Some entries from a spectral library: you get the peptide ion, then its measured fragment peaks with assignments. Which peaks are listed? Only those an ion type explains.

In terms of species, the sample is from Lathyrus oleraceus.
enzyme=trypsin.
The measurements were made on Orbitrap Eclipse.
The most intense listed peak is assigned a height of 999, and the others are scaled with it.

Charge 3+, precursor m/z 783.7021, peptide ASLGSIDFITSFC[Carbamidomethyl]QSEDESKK
120.079,452 <F immonium>
129.101,216 <y1-18>
131.080,224 <a2>
147.111,145 <y1>
159.074,181 <b2>
240.132,168 <int SLG-18>
254.147,298 <b3-18>
258.142,215 <int SLG>
376.184,207 <int IDF>
491.278,152 <y4>
606.305,171 <y5>
723.307,311 <y12(2+)>
779.848,222 <y13(2+)>
822.372,419 <y7>
853.378,379 <y14(2+)>
910.890,496 <y15(2+)>
933.411,181 <y8-17>
950.429,219 <y8>
967.438,218 <y16(2+)>
967.933,288 <y16(2+) 13C>
1010.943,256 <y17(2+)>
1011.439,459 <y17(2+) 13C>
1030.458,214 <y18-18(2+)>
1039.456,969 <y18(2+)>
1096.001,268 <y19(2+)>
1110.451,599 <y9>
1257.516,379 <y10>
1344.551,631 <y11>
1445.593,999 <y12>
1558.664,185 <y13>
Est. probability: 99%

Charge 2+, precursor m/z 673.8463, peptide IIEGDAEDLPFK
120.081,105 <F immonium>
129.102,153 <y1-18>
147.113,78 <y1>
199.181,999 <a2>
215.139,69 <int IE-28>
227.176,270 <b2>
243.134,72 <int IE>
391.236,561 <y3>
504.321,180 <y4>
528.266,48 <b5>
619.346,126 <y5>
748.395,87 <y6>
819.428,143 <y7>
934.462,96 <y8>
991.480,428 <y9>
1102.520,188 <y10-18>
1120.526,704 <y10>
Est. probability: 99%

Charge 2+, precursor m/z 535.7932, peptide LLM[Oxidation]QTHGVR
84.044,140 <Q-17 immonium>
86.096,573 <L/I immonium>
101.071,81 <Q immonium>
110.071,129 <H immonium>
175.119,345 <y1>
199.181,999 <a2>
227.176,239 <b2>
276.101,81 <int M[Oxidation]Q>
276.156,177 <y5-18(2+)>
331.210,325 <y3>
390.710,460 <y7-64(2+)>
422.709,855 <y7(2+)>
447.254,382 <y8-64(2+)>
468.267,480 <y4>
470.249,84 <y8-18(2+)>
479.252,648 <y8(2+)>
503.794,898 <precursor-64(2+)>
527.280,97 <precursor-17(2+)>
569.316,476 <y5>
697.375,655 <y6>
780.410,919 <y7-64>
844.415,701 <y7>
Est. probability: 99%

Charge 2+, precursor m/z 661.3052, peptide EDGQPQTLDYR
101.071,11 <Q immonium>
175.119,37 <y1>
186.087,71 <int GQ>
217.082,16 <a2>
226.119,44 <int QP>
227.066,94 <b2-18>
245.077,41 <b2>
284.088,25 <b3-18>
301.115,118 <int DGQ>
302.099,11 <b3>
309.156,12 <int PQT-18>
327.166,21 <int PQT>
338.182,280 <y2>
402.163,13 <a4>
412.147,37 <b4-18>
430.158,27 <b4>
437.725,20 <y7-18(2+)>
438.215,21 <y7-17(2+)>
446.730,136 <y7(2+)>
453.209,56 <y3>
501.754,13 <y8-18(2+)>
555.278,48 <int PQTLD>
566.294,46 <y4>
667.341,130 <y5>
778.373,22 <y6-17>
795.400,58 <y6>
874.443,22 <y7-18>
875.424,23 <y7-17>
892.452,999 <y7>
1077.531,30 <y9>
Est. probability: 99%

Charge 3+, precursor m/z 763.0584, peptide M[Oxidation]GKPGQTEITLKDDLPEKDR
175.119,66 <y1>
177.069,21 <a2>
186.123,51 <int GK>
205.064,46 <b2>
269.161,69 <b3-64>
283.140,29 <int PGQ>
333.159,77 <b3>
384.188,15 <int PGQT>
418.241,34 <y3>
423.195,30 <b8(2+)>
513.232,39 <int PGQTE>
521.256,33 <b10-18(2+)>
530.261,27 <b10(2+)>
558.289,57 <y9(2+)>
614.831,36 <y10(2+)>
626.315,36 <int PGQTEI>
644.337,201 <y5>
652.341,39 <y17(3+)>
665.354,33 <y11(2+)>
695.039,55 <y18(3+)>
708.362,30 <b13(2+)>
721.896,35 <y12(2+)>
741.725,152 <precursor-64(3+)>
757.055,59 <precursor-18(3+)>
757.416,166 <y6>
765.878,52 <b14(2+)>
781.388,15 <b8-64>
822.426,36 <b15(2+)>
836.941,35 <y14(2+)>
845.382,59 <b8>
872.447,106 <y7>
900.969,21 <y15(2+)>
929.480,64 <y16(2+)>
958.465,36 <b9>
969.002,83 <y17-18(2+)>
969.490,49 <y17-17(2+)>
978.007,999 <y17(2+)>
987.473,253 <y8>
995.513,15 <b10-64>
1041.500,28 <b10-18>
1042.050,14 <y18(2+)>
1057.026,20 <b19(2+)>
1059.511,33 <b10>
1070.561,23 <y19(2+)>
1108.599,20 <b11-64>
1115.567,171 <y9>
1172.597,41 <b11>
1228.650,74 <y10>
1329.697,116 <y11>
1442.781,42 <y12>
Est. probability: 99%

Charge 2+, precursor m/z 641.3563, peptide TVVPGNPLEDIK
129.102,48 <y1-18>
130.086,19 <y1-17>
147.113,37 <y1>
155.081,31 <int PG>
173.128,631 <a2>
201.123,541 <b2>
260.197,111 <y2>
269.125,97 <int PGN>
300.192,78 <b3>
340.188,17 <int PLE>
366.178,14 <int PGNP>
368.193,19 <int VPGN>
375.224,19 <y3>
455.214,52 <int PLED>
479.262,21 <int PGNPL>
483.251,19 <y9-17(2+)>
491.765,507 <y9(2+)>
504.268,33 <y4>
541.299,123 <y10(2+)>
568.299,29 <int PLEDI>
608.304,65 <int PGNPLE>
617.352,12 <y5>
696.393,11 <y6-18>
714.404,234 <y6>
828.446,65 <y7>
885.468,141 <y8>
964.509,25 <y9-18>
982.520,999 <y9>
1081.587,126 <y10>
Est. probability: 99%